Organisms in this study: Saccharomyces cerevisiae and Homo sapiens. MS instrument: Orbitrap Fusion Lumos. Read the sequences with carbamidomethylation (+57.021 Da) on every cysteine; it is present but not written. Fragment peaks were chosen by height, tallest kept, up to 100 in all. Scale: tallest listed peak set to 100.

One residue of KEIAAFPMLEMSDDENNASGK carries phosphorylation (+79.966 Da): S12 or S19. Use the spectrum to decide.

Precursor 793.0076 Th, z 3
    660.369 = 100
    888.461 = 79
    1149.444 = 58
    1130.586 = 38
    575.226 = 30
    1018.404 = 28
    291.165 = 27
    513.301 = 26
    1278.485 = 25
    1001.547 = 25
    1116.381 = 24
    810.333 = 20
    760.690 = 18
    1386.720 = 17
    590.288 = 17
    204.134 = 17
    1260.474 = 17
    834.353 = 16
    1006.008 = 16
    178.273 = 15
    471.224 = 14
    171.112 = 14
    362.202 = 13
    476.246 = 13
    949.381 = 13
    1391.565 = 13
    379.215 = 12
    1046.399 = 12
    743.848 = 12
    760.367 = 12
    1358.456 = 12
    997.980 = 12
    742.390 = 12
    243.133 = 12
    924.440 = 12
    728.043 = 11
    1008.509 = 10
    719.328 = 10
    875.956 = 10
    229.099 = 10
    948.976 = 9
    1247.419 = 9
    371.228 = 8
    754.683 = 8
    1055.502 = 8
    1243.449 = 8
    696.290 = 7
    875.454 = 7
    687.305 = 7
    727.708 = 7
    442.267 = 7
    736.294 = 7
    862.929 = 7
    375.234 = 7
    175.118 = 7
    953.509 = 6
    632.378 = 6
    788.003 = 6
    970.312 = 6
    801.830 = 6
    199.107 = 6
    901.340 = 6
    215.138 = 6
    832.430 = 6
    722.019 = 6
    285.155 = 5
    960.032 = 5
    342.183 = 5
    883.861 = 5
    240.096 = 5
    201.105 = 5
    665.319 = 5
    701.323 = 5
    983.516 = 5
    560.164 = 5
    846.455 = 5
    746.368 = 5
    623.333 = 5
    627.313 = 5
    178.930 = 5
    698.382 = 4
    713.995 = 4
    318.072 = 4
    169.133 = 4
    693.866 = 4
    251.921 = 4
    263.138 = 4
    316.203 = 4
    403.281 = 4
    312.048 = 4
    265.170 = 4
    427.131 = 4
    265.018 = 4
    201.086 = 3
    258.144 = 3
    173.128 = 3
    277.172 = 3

The observation of y3 at 291.165, y6 at 590.288 and y8 at 834.353 is consistent with S12 and inconsistent with S19. site: S12 | peptide: KEIAAFPMLEMS[+79.9663]DDENNASGK.

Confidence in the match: very high
What each peak is: 660.369 = b6, 888.461 = b8, 1149.444 = y11-H3PO4, 1130.586 = b10, 575.226 = y11-H3PO4++, 1018.404 = y10-H3PO4, 291.165 = y3, 513.301 = b5, 1278.485 = y12-H3PO4, 1001.547 = b9, 1116.381 = y10, 810.333 = y15-H3PO4++, 590.288 = y6, 204.134 = y2, 834.353 = y8, 471.224 = int(PMLE), 362.202 = y4, 476.246 = y5, 949.381 = y9, 1391.565 = y13-H3PO4, 379.215 = b7++, 1358.456 = y12-H2O, 243.133 = int(EI), 719.328 = y7, 229.099 = int(PM), 1247.419 = y11, 371.228 = b3, 696.290 = y13-H3PO4++, 442.267 = b4, 632.378 = a6, 215.138 = int(EI-CO), 342.183 = int(PML), 883.861 = y16-H3PO4++, 201.105 = int(PM-CO), 701.323 = y7-H2O, 258.144 = b2